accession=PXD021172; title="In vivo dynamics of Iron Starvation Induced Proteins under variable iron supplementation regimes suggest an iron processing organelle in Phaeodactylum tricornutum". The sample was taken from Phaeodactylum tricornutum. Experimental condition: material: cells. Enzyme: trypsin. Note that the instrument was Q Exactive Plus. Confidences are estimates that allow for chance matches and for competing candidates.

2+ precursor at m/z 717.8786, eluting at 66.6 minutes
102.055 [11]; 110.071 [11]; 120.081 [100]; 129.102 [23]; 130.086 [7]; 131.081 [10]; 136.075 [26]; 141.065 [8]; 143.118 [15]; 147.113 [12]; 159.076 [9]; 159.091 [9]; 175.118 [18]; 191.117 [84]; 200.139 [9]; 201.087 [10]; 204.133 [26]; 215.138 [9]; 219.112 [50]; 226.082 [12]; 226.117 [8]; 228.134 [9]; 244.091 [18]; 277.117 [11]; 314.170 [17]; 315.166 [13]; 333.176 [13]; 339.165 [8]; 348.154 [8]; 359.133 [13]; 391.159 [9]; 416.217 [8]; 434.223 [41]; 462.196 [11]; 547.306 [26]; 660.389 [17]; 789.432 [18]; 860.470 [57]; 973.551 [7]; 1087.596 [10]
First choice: AFENIAEIITEGK
Confidence in the match: 99%
Chemical formula: C64H103N15O22; Calculated mass: 1433.7402 Da; Explained intensity: 83%; Bonds covered: 11 of 12; Source protein: Uncharacterized protein (PTTT1_LOCUS22886, A0A8J9SVZ9); Observed mass: 1433.743 Da
Ions assigned: 102.055: imm. E | 120.081: imm. F | 129.102: y1-H2O | 130.086: y1-NH3 | 147.113: y1 | 191.117: a2 | 200.139: int(NI-CO) | 201.087: int(AE) | 204.133: y2 | 215.138: int(IT) | 219.112: b2 | 226.082: int(EN-H2O) | 228.134: int(NI) | 244.091: int(EN) | 277.117: int(FE) | 314.170: int(IAE) | 315.166: y3-H2O | 333.176: y3 | 348.154: b3 | 391.159: int(FEN) | 416.217: y4-H2O | 434.223: y4 | 462.196: b4 | 547.306: y5 | 660.389: y6 | 789.432: y7 | 860.470: y8 | 973.551: y9 | 1087.596: y10